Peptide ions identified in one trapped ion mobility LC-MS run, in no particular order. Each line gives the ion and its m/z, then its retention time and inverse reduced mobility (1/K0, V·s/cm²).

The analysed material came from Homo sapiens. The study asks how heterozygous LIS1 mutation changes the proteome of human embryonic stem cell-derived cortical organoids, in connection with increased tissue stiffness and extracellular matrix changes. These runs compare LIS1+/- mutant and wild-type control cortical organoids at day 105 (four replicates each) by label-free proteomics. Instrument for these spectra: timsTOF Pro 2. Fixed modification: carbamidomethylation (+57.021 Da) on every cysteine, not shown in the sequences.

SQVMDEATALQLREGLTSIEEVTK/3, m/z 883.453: 71.8 min, 1/K0 0.958
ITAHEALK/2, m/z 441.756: 7.3 min, 1/K0 0.800
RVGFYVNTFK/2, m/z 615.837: 37.5 min, 1/K0 0.904
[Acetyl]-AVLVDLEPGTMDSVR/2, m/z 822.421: 84.5 min, 1/K0 1.030
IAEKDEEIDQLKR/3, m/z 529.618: 19.0 min, 1/K0 0.804
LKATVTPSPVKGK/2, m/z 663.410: 10.4 min, 1/K0 0.944
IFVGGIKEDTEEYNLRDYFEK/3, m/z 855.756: 61.3 min, 1/K0 1.024
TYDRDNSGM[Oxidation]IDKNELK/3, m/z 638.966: 14.4 min, 1/K0 0.856
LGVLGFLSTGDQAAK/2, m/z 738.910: 66.0 min, 1/K0 1.003
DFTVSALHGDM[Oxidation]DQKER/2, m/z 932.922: 27.3 min, 1/K0 1.090
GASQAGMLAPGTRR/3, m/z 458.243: 13.1 min, 1/K0 0.760
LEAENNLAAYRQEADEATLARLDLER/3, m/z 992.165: 59.6 min, 1/K0 1.133
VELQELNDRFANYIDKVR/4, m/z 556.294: 60.4 min, 1/K0 0.809
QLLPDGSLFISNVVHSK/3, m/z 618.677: 66.8 min, 1/K0 0.916
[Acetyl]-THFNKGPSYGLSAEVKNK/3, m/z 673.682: 28.1 min, 1/K0 0.954
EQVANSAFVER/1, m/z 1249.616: 24.3 min, 1/K0 1.524
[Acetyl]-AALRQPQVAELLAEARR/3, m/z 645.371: 60.7 min, 1/K0 0.903
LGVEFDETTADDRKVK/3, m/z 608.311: 29.8 min, 1/K0 0.824
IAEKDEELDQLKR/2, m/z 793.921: 19.0 min, 1/K0 0.999
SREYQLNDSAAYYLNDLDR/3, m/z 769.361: 57.7 min, 1/K0 0.887